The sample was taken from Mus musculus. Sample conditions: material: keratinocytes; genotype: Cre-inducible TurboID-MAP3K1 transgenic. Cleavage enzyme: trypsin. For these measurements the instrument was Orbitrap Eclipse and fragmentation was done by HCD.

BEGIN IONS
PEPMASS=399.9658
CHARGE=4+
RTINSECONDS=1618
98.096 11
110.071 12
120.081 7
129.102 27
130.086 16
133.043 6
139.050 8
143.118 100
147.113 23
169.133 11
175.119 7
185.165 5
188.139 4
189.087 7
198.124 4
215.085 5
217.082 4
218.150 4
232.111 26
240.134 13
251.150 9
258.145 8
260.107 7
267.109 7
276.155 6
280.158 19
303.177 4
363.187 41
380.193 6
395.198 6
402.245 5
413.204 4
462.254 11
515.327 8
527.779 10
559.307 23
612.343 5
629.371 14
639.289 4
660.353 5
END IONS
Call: (cam)-LC(cam)VLHEKTPVSEK
Conf.: favoured, 70%
Other contenders: n/a
Observed mass: 1595.834 Da
Peaks accounted for: a_1 at 143.118, y_3 at 363.187, y_1-H2O at 129.102, internal C(cam)V-CO at 232.111, y_1 at 147.113, y_5 at 559.307, y_5++ at 280.158, y_1-NH3 at 130.086, imm. H at 110.071, y_4 at 462.254, y_9++ at 527.779, internal LH at 251.150, y_2-H2O at 258.145, internal C(cam)V at 260.107, internal HE at 267.109, internal SE-CO at 189.087, imm. C(cam) at 133.043, internal LHE at 380.193, y_2 at 276.155, y_6 at 660.353, internal PVSE at 413.204, internal SE at 217.082